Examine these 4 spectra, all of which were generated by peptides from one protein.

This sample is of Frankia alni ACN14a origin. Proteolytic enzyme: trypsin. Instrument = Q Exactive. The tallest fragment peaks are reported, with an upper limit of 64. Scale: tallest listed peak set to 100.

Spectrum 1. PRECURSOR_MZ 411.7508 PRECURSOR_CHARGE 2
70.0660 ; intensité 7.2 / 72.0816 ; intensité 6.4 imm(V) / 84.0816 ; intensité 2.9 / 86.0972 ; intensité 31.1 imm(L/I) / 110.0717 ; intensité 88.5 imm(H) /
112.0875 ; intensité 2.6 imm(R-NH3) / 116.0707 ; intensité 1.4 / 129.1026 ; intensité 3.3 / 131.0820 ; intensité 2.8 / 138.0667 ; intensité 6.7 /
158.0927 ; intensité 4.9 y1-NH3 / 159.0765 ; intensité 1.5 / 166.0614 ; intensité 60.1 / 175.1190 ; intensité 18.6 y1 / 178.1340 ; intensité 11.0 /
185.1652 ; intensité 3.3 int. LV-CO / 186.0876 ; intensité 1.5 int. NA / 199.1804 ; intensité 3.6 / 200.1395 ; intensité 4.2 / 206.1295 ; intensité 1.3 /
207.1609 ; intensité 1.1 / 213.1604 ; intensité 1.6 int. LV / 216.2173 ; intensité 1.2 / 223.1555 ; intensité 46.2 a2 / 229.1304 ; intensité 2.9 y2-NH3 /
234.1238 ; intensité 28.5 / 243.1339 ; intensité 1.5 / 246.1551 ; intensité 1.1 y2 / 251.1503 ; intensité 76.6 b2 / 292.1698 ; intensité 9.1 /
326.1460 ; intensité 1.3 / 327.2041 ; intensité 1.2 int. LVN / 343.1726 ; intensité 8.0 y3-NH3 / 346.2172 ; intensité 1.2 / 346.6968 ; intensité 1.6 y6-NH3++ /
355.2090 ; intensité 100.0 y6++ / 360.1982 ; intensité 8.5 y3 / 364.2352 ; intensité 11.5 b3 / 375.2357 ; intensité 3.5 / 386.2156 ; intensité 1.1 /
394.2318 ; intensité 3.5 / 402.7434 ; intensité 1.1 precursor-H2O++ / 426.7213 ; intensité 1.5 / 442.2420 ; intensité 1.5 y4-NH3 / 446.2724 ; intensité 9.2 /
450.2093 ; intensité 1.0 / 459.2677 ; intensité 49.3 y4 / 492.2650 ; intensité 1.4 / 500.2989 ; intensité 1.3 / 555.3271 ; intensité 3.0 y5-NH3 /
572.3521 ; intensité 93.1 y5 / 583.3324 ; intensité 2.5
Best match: IHLVNAR, confident

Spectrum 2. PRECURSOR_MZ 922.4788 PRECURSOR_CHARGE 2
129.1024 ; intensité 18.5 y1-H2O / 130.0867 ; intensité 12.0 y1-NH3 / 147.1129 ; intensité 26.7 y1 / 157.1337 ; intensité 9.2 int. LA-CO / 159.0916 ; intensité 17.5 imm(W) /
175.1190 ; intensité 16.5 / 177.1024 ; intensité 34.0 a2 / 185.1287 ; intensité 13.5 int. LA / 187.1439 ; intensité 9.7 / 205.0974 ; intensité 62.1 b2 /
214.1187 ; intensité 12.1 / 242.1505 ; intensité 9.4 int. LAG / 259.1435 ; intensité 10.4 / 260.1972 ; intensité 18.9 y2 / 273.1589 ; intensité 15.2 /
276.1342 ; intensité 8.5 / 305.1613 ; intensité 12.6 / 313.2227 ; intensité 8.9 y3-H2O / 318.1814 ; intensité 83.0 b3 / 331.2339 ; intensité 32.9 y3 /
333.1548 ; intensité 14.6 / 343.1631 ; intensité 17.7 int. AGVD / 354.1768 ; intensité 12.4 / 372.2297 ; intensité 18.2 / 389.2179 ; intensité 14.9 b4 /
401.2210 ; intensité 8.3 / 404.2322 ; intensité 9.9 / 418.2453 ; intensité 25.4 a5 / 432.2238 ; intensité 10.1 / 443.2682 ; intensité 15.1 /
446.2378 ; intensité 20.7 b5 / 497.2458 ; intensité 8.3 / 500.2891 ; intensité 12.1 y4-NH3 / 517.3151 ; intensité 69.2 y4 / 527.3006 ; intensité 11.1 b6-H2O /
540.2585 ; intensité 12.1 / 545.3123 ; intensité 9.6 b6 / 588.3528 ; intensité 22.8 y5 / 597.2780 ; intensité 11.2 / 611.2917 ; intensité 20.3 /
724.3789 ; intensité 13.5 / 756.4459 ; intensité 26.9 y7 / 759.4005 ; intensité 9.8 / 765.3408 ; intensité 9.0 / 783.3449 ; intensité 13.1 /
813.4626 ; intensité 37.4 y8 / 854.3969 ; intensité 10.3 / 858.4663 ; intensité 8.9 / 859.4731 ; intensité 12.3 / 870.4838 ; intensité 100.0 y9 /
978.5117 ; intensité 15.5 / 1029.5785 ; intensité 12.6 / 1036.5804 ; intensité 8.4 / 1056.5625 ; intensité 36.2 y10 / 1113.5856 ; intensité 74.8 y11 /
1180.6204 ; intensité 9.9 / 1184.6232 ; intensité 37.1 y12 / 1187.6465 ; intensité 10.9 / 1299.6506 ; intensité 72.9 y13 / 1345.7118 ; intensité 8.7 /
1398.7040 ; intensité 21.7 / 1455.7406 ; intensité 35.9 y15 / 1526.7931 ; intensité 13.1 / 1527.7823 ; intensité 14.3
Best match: GFLAGVDAGWGGPAAWAIK, confident

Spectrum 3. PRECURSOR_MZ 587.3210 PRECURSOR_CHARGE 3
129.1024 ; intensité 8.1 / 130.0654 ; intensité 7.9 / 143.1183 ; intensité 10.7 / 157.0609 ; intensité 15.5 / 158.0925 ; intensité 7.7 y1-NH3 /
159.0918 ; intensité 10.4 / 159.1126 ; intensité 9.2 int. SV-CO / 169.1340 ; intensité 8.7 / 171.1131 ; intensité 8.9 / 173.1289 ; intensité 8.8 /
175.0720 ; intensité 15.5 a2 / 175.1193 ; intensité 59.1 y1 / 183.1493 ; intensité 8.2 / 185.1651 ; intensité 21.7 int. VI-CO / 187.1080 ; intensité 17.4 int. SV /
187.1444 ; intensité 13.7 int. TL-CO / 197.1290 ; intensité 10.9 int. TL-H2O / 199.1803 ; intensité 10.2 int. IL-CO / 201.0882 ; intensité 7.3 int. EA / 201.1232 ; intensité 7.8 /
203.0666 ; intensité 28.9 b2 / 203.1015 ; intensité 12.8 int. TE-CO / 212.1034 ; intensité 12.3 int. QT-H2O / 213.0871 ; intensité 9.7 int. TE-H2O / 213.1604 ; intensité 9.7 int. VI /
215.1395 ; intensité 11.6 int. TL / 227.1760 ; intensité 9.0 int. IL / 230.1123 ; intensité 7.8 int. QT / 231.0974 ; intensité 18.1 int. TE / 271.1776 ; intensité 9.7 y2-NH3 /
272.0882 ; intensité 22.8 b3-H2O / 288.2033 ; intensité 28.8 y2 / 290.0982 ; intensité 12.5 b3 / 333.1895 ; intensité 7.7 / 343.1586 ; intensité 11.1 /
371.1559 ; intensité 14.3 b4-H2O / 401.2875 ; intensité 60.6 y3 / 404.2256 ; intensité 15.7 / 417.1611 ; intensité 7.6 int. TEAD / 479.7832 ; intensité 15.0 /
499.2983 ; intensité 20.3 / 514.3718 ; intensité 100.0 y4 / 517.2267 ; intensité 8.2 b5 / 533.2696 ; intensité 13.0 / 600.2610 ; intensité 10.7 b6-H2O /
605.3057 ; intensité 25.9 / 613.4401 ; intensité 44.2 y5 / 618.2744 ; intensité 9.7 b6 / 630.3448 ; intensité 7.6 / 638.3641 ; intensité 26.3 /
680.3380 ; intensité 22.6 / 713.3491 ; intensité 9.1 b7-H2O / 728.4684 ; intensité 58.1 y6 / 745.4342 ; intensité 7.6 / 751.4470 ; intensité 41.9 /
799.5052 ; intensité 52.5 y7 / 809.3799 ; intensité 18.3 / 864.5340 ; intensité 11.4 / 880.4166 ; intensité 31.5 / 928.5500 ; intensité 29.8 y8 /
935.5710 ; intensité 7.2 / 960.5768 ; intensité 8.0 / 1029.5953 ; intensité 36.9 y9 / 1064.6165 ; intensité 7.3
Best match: SDSVQTLTEADVILLR, confident

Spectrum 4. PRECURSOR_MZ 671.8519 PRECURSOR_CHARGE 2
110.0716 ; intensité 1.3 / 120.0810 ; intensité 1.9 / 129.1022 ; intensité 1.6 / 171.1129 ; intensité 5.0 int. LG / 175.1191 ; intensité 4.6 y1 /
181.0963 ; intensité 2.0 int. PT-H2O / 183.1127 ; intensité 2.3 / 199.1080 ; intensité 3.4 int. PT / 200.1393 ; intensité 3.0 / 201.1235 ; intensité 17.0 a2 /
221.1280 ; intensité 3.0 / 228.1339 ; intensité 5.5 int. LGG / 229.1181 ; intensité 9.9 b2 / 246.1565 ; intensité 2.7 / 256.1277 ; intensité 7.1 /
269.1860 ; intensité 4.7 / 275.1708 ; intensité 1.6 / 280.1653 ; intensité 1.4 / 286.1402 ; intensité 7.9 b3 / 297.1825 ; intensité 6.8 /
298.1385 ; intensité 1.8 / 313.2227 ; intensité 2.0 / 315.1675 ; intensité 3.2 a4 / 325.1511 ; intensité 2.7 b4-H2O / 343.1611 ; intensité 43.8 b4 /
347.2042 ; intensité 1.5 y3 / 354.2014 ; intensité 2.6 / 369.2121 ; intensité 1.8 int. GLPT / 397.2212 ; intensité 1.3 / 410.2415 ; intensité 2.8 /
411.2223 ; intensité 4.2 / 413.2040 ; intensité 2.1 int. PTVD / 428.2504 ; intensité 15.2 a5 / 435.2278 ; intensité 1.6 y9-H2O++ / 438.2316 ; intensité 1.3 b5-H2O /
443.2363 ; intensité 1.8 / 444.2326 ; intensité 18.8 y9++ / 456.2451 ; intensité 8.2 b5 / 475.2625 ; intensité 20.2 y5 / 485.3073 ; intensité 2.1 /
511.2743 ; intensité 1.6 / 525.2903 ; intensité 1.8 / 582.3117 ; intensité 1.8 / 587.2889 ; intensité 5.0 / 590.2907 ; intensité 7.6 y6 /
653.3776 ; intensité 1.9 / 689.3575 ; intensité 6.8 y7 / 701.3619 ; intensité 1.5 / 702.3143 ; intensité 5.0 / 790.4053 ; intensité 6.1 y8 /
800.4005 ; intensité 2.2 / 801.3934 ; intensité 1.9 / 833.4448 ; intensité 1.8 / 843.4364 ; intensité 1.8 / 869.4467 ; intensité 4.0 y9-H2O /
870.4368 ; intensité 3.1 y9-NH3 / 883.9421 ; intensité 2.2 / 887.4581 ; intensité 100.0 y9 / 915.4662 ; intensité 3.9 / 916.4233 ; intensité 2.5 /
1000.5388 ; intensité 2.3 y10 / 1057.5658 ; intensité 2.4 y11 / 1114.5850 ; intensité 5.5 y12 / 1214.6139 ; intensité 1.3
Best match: DLGGLPTVDGAATR, confident

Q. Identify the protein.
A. Tyrosine specific protein phosphatases domain-containing protein (FRAAL5664, Q0RE18).

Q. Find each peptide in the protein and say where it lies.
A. DLGGLPTVDGAATR (15-28), SDSVQTLTEADVILLR (35-50), IHLVNAR (182-188), GFLAGVDAGWGGPAAWAIK (216-234).

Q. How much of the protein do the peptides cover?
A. Together they cover 56 out of 251 residues (22%).